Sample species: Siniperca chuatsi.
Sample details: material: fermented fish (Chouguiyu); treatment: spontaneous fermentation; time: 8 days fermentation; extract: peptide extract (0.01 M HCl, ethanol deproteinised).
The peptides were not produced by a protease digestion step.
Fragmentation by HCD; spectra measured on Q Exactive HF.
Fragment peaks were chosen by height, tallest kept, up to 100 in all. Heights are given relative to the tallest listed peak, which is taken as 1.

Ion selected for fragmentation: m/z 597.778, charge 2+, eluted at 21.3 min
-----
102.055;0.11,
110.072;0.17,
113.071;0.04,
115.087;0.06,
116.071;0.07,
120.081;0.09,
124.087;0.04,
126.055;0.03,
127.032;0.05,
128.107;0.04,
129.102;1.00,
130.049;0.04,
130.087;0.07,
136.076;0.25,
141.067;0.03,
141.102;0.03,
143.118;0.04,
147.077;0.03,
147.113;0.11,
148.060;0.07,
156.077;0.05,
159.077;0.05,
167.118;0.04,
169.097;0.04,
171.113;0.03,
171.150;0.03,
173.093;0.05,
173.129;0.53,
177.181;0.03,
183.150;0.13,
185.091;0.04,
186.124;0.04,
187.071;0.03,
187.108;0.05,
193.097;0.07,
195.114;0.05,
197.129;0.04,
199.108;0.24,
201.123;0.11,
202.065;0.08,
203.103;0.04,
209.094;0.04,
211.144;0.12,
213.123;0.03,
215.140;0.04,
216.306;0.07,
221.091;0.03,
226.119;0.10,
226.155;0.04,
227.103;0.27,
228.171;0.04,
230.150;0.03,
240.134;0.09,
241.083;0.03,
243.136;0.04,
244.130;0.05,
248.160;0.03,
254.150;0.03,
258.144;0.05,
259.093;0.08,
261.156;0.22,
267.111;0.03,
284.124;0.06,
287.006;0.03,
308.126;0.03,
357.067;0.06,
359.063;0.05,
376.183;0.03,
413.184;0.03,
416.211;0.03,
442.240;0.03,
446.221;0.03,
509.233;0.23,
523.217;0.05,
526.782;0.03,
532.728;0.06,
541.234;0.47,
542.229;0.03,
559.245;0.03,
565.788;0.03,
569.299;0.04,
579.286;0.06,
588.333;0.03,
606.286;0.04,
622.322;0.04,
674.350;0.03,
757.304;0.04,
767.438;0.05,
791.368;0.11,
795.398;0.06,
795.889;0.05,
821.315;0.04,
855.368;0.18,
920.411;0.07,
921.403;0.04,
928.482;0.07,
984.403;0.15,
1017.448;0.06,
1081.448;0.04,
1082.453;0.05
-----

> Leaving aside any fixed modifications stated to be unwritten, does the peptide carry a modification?
Yes, report oxidation on M7.

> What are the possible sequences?
1. IPEGQFM(+15.99)DNK (confidence 99%)

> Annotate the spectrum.
147.113 is y1; 261.156 is y2; 376.183 is y3; 523.217 is y4; 855.368 is y7; 984.403 is y8; 541.234 is y9++; 211.144 is b2; 129.102 is y1-H2O; 130.087 is y1-NH3; 244.130 is y2-NH3; 606.286 is y5-CH4SO; 791.368 is y7-CH4SO; 920.411 is y8-CH4SO; 509.233 is y9-CH4SO++; 532.728 is y9-NH3++; 183.150 is a2; 284.124 is PEG internal; 102.055 is E immonium; 120.081 is F immonium